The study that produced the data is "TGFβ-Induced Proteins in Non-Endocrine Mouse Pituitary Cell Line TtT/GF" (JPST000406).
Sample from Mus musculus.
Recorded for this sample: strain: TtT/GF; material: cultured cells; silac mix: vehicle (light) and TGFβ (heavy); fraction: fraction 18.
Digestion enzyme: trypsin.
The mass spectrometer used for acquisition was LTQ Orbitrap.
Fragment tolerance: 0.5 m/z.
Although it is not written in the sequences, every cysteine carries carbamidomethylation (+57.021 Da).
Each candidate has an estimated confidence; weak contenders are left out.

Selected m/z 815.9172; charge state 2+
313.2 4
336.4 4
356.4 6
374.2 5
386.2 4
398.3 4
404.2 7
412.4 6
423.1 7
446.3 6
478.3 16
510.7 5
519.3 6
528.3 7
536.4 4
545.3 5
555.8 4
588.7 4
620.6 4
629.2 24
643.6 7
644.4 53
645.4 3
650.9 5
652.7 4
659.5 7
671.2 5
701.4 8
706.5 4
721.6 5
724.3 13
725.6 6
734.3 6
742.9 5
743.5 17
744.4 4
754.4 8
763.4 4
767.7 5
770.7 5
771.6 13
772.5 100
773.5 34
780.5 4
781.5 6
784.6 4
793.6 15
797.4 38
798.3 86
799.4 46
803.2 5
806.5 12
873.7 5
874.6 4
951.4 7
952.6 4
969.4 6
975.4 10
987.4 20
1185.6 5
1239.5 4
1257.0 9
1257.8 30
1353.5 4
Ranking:
1. STGQPGQTMVPTPAPR(+6) | 0.99
PTMs: a heavy SILAC label on R16; Molecular formula: C62[13C]6H113N21O23S; Theoretical neutral mass: 1629.8240 Da; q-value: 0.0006; Source protein: EH domain-binding protein 1-like protein 1 (Ehbp1l1, Q99MS7); Position in protein: 290-305; Taxon: Mus musculus; Observed mass: 1629.820 Da
Marked peaks:
m/z 446.3: y4
m/z 644.4: y6
m/z 743.5: y7
m/z 975.4: y9
m/z 1257.8: y12
m/z 629.2: y12++
m/z 772.5: y15++
m/z 374.2: b4
m/z 528.3: b6
m/z 987.4: b10
m/z 1185.6: b12
m/z 969.4: b10-H2O
m/z 645.4: y6 isotope
m/z 744.4: y7 isotope